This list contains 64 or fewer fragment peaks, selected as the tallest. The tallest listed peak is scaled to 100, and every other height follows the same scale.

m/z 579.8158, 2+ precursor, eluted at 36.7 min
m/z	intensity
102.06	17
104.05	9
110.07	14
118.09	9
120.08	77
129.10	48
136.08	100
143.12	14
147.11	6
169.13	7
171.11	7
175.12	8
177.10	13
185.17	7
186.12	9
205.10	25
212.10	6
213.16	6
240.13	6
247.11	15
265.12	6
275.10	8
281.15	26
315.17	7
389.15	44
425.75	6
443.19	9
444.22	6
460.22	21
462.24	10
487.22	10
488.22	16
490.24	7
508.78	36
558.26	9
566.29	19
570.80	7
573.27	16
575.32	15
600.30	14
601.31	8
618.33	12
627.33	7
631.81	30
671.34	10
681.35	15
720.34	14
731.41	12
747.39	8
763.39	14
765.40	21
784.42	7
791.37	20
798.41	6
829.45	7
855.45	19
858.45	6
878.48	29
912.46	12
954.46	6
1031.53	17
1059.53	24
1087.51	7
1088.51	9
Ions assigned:
- 118.09: y1 +V
- 281.15: y2 +Y
- 784.42: y6
- 855.45: y7 +A
- 205.10: b2 +FG
- 490.24: b5 +VAD
- 618.33: b6 +K
- 765.40: b7 +F
- 878.48: b8 +I
- 747.39: b7-H2O
- 177.10: a2
- 462.24: a5
- 570.80: precursor-H2O++
- 315.17: internal ADK
- 120.08: F immonium
- 136.08: Y immonium
Call: FGVADKFIYV
Reliability: 99%
Mods: none
Calculated mass: 1157.6121 Da
Precursor error: +4.3 ppm
Matched intensity: 37%
Cleavages seen: 8 of 9
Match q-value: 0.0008
Species: Methanococcus maripaludis
Observed mass: 1157.617 Da
Termini: one end was not made by the enzyme

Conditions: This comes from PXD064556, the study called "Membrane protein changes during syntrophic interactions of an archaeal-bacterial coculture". The study's record names Nitratidesulfovibrio vulgaris str. Hildenborough and Methanococcus maripaludis S2. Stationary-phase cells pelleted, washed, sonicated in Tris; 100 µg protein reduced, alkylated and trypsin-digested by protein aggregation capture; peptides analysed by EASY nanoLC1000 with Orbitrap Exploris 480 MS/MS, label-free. Sample conditions: treatment: monoculture; material: whole cells; medium: CCMA medium, anaerobic, 37 °C; time: stationary phase. Digested with trypsin. Acquisition: HCD on Orbitrap Exploris 480.